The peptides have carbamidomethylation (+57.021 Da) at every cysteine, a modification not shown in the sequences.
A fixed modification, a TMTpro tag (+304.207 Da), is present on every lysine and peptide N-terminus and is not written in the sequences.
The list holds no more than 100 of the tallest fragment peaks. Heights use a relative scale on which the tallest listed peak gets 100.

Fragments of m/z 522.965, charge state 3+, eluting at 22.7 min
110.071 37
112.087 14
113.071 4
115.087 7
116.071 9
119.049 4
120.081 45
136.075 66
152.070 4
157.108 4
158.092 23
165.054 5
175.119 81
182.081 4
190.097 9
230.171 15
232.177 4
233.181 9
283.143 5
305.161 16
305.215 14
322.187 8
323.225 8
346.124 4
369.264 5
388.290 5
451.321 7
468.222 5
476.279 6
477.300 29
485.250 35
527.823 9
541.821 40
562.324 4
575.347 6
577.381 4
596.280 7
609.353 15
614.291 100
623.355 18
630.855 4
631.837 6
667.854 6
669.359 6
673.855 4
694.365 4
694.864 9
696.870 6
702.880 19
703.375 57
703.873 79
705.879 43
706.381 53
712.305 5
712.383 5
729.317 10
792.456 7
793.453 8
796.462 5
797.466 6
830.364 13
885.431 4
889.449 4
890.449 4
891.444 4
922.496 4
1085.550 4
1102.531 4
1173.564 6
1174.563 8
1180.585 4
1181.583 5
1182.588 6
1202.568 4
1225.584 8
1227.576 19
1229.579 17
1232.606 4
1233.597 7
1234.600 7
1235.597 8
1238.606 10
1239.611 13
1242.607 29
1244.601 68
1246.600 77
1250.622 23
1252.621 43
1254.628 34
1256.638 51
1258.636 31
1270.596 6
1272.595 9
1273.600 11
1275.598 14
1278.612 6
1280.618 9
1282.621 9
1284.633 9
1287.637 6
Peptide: KTDEYFR
Match confidence: secure
Next best: -
Elemental formula: C59[13C]14H113N13[15N]4O20
Explained intensity: 33%
Bond coverage: 6 of 6
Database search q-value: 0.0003
Neutral mass: 1565.873 Da
Order not shown by the fragments: none
Peak labels:
* 112.087 = immonium R-NH3
* 120.081 = immonium F
* 136.075 = immonium Y
* 157.108 = y1-H2O
* 158.092 = y1-NH3
* 175.119 = y1
* 305.161 = y2-NH3
* 305.215 = intact tag
* 322.187 = y2
* 346.124 = int(TDE)
* 369.264 = b1²⁺
* 468.222 = y3-NH3
* 477.300 = b3²⁺
* 485.250 = y3
* 541.821 = b4²⁺
* 596.280 = y4-H2O
* 614.291 = y4
* 623.355 = b5²⁺
* 729.317 = y5
* 830.364 = y6

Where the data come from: The sample was obtained from Homo sapiens. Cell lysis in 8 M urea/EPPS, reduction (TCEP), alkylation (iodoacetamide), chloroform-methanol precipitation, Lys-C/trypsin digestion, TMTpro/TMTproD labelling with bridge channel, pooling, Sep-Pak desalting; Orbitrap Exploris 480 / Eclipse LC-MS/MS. Recorded for this sample: material: cells. The digest was prepared with trypsin. MS2 fragmentation method: HCD.